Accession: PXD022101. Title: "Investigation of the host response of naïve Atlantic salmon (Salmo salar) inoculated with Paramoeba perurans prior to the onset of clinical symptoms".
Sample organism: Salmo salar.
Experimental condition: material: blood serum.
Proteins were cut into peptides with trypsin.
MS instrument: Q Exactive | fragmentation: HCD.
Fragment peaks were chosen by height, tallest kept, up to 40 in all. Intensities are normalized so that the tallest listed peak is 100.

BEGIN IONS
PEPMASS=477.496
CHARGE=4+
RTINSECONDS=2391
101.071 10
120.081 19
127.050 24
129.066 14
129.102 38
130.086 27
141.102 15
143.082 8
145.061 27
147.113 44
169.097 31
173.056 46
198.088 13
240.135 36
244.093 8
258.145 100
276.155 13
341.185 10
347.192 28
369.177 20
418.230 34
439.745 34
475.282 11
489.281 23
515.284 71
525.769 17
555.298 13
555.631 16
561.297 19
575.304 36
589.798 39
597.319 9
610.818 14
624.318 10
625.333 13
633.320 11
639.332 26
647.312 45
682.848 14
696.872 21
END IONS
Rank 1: DGAGDVAFIKPLAVPAAEK, carrying a potassium ion in place of a proton (+37.956 Da) at an undetermined site 40%
Observed mass: 1905.955 Da
Peak annotations: 101.071 -> internal GA-CO | 120.081 -> F immonium | 129.066 -> internal GA | 129.102 -> y(1)-H2O | 130.086 -> y(1)-NH3 | 141.102 -> internal PA-CO | 143.082 -> internal AA | 145.061 -> a(2) | 147.113 -> y(1) | 169.097 -> internal PA | 173.056 -> b(2) | 240.135 -> internal PAA | 244.093 -> b(3) | 258.145 -> y(5)++ | 276.155 -> y(2) | 347.192 -> y(3) | 369.177 -> internal PAAE | 418.230 -> y(4) | 515.284 -> y(5) | 555.298 -> y(16)+++ | 555.631 -> y(16)+++ isotope | 597.319 -> y(6)-NH3 | 647.312 -> b(13)++